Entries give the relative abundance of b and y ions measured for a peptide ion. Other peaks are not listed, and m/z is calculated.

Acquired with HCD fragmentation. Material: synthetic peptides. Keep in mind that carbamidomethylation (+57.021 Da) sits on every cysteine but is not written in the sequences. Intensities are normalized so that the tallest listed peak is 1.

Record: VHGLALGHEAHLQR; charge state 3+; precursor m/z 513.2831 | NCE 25
175.119;0.05 y1
237.135;0.33 b2
294.156;0.02 b3
312.682;0.01 y5(2+)
393.224;0.06 b8(2+)
407.240;0.02 b4
457.746;0.06 b9(2+)
474.244;0.09 y8(2+)
478.277;0.02 b5
493.264;0.02 b10(2+)
530.786;0.06 y9(2+)
553.320;0.07 y4
566.305;0.08 y10(2+)
622.847;0.07 y11(2+)
624.358;0.09 y5
651.357;1.00 y12(2+)
719.887;0.06 y13(2+)
753.400;0.06 y6

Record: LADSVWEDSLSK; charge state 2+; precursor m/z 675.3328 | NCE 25
147.113;0.03 y1
185.128;0.23 b2
234.145;0.06 y2
300.155;0.16 b3
347.229;0.02 y3
387.187;0.11 b4
432.709;0.01 y7(2+)
434.261;0.05 y4
482.243;0.02 y8(2+)
486.256;0.13 b5
525.759;0.01 y9(2+)
549.288;0.08 y5
583.272;0.02 y10(2+)
618.791;0.02 y11(2+)
672.335;0.03 b6
678.330;0.20 y6
864.410;1.00 y7
916.405;0.01 b8
963.478;0.17 y8
1003.437;0.01 b9
1050.510;0.17 y9
1165.537;0.45 y10
1203.553;0.01 b11
1236.574;0.12 y11

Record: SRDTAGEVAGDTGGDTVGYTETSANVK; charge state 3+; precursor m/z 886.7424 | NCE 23
147.113;0.01 y1
518.293;0.01 y5
580.763;0.01 b12(2+)
609.273;0.01 b13(2+)
619.341;0.01 y6
695.297;0.01 b15(2+)
717.316;0.02 b7
745.821;0.04 b16(2+)
748.384;0.01 y7
795.356;0.01 b17(2+)
816.385;0.03 b8
823.866;0.01 b18(2+)
849.431;0.04 y8
887.422;1.00 b9
905.398;0.01 b19(2+)
944.443;0.01 b10
1012.495;0.02 y9
1059.470;0.02 b11
1069.516;0.11 y10
1168.584;0.02 y11
1269.632;0.01 y12
1274.561;0.01 b14
1498.702;0.01 y15
1589.704;0.01 b17

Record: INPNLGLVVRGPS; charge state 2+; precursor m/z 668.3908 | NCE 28
106.050;0.01 y1
203.103;0.04 y2
228.134;0.13 b2
260.124;0.02 y3
325.187;0.10 b3
416.225;0.06 y4
439.230;0.04 b4
449.279;0.01 y9(2+)
506.301;0.01 y10(2+)
515.294;0.11 y5
538.832;0.01 b10(2+)
552.314;0.04 b5
554.827;1.00 y11(2+)
609.336;0.01 b6
611.849;0.05 y12(2+)
614.362;0.14 y6
615.870;0.01 b12(2+)
722.420;0.01 b7
727.446;0.05 y7
784.468;0.30 y8
821.488;0.01 b8
897.552;0.09 y9
920.556;0.01 b9
1011.595;0.04 y10
1076.657;0.01 b10
1108.647;0.18 y11
1133.679;0.01 b11
1222.690;0.01 y12

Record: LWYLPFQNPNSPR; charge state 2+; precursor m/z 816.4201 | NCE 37
175.119;0.03 y1
272.172;0.38 y2
300.171;1.00 b2
359.204;0.03 y3
463.234;0.15 b3
473.247;0.01 y4
480.238;0.01 y8(2+)
528.765;0.03 y9(2+)
570.299;0.18 y5
576.318;0.01 b4
585.307;0.01 y10(2+)
684.342;0.10 y6
812.401;0.07 y7
959.469;0.07 y8
1056.522;0.86 y9
1169.606;0.10 y10
1332.670;0.11 y11